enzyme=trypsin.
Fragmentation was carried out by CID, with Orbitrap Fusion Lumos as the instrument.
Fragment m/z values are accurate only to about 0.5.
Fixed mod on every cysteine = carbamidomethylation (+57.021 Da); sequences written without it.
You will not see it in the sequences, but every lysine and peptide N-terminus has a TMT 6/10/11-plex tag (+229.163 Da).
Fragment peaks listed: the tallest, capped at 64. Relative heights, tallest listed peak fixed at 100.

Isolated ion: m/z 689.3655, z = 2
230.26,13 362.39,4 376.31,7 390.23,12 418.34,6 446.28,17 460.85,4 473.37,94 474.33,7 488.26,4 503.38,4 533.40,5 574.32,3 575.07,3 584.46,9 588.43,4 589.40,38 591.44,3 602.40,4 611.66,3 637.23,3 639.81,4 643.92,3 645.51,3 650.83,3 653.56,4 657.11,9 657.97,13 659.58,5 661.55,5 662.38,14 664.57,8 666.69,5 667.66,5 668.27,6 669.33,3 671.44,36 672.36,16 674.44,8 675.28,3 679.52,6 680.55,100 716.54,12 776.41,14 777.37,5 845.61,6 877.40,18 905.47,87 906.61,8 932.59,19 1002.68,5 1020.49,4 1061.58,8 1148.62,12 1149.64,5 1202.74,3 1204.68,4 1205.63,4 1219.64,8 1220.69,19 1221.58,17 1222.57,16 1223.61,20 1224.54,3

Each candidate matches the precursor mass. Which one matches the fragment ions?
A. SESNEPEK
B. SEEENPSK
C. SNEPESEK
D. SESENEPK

Select D (SESENEPK).

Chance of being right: 99%
Ions assigned:
680.55  prec-18^2
473.37  y2
905.47  b6
932.59  y6
446.28  b2
662.38  b4
776.41  b5
716.54  y4
584.46  y3-18
906.61  b6 13C
1061.58  y7
376.31  y1
474.33  y2 13C
418.34  a2
845.61  y5
777.37  b5 13C
533.40  b3
602.40  y3